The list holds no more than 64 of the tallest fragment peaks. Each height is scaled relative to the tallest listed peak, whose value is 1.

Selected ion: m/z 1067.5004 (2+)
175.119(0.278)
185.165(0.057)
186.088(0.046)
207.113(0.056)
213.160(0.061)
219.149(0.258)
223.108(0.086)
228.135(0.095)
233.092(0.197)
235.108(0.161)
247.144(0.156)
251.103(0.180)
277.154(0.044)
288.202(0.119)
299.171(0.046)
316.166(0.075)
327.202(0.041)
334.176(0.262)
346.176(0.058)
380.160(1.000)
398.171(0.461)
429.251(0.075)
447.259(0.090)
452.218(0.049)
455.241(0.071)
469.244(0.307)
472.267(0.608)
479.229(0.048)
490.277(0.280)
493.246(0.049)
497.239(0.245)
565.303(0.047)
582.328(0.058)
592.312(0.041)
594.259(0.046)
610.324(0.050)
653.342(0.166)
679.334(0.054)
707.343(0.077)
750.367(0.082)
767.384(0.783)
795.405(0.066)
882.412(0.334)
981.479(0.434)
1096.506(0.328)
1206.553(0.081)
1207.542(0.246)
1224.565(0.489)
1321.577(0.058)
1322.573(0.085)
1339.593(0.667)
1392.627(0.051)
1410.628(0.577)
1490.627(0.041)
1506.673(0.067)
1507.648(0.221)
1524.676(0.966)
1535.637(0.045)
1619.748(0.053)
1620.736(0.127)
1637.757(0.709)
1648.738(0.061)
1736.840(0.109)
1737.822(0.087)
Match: YSFVLNADQDVDNYW[Oxidation]IR (90%)
PTMs: oxidation on W15 | Formula: C97H136N24O31 | Intensity explained: 93% | Bonds covered: 15 of 16 | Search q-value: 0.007
Explained peaks: 175.119 y1 | 185.165 internal-VL-CO | 186.088 internal-NA | 207.113 internal-SF-CO | 213.160 internal-VL | 219.149 internal-FV-CO | 223.108 a2 | 228.135 internal-LN | 233.092 b2-H2O | 235.108 internal-SF | 247.144 internal-FV | 251.103 b2 | 288.202 y2 | 299.171 internal-LNA | 316.166 internal-W[Oxidation]I | 327.202 internal-VLN | 334.176 internal-SFV | 380.160 b3-H2O | 398.171 b3 | 447.259 internal-SFVL | 469.244 a4 | 472.267 y3-H2O | 479.229 b4-H2O | 490.277 y3 | 497.239 b4 | 582.328 a5 | 592.312 b5-H2O | 610.324 b5 | 653.342 y4 | 707.343 b6-NH3 | 767.384 y5 | 795.405 b7 | 882.412 y6 | 981.479 y7 | 1096.506 y8 | 1206.553 y9-H2O | 1207.542 y9-NH3 | 1224.565 y9 | 1321.577 y10-H2O | 1322.573 y10-NH3 | 1339.593 y10 | 1392.627 y11-H2O | 1410.628 y11 | 1506.673 y12-H2O | 1507.648 y12-NH3 | 1524.676 y12 | 1619.748 y13-H2O | 1620.736 y13-NH3 | 1637.757 y13

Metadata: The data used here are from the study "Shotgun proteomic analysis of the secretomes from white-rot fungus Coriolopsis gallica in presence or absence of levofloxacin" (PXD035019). Taxon: Coriolopsis gallica. Conditions of this sample: strain: CLBE55 (BRFM 3473); material: culture supernatant (secretome); medium: M7 medium with 300 µM CuSO4. The proteins were cleaved with trypsin. The experiment used Q Exactive HF as its mass spectrometer.